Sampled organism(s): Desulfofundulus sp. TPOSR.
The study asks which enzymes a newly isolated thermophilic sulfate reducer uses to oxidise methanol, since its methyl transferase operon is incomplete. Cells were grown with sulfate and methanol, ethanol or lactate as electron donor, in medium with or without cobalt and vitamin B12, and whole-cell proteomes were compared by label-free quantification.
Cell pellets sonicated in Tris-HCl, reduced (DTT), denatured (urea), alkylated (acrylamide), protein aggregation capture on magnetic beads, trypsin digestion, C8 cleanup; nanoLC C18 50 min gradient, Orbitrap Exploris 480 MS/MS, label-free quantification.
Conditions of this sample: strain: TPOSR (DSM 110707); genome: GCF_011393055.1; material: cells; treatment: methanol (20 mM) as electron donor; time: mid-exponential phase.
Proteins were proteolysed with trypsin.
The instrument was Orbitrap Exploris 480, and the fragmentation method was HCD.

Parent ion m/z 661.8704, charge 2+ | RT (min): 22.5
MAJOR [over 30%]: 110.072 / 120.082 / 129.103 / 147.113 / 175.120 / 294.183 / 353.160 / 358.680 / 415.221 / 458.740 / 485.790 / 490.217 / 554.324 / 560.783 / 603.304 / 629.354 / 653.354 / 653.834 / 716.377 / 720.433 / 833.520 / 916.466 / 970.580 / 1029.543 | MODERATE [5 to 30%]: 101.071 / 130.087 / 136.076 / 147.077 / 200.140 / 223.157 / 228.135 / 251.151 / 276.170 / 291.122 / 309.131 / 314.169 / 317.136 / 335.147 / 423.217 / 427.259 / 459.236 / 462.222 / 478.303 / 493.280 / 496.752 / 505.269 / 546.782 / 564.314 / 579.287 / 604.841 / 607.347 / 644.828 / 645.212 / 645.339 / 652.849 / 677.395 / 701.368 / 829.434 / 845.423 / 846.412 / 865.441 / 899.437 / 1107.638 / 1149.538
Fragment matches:
110.072	imm. H
120.082	imm. F
129.103	y1-H2O
130.087	y1-NH3
147.113	y1
223.157	internal-HI-CO
251.151	internal-HI
276.170	y2-H2O
294.183	y2
335.147	b3-H2O
353.160	b3
423.217	b7^2+
427.259	internal-IIEA
458.740	b8^2+
462.222	a4
478.303	y4
485.790	y8^2+
490.217	b4
493.280	internal-HIIE
554.324	y9^2+
603.304	b5
604.841	y10^2+
607.347	y5
652.849	prec-H2O^2+
653.354	prec-NH3^2+
716.377	b6
720.433	y6
833.520	y7
845.423	b7
899.437	b8-NH3
916.466	b8
970.580	y8
1029.543	b9
1107.638	y9
Peptide call: NTHHIIEAIFK
Estimated confidence: 0.99
Runners-up: none
Mods: none
Calculated monoisotopic mass: 1321.7143 Da
Mass error: +9.0 ppm
Backbone bonds with an ion: 10 of 10
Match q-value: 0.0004
From protein: Imidazoleglycerol-phosphate dehydratase (hisB, A0A1M6IUN1)
Position in protein: 164-174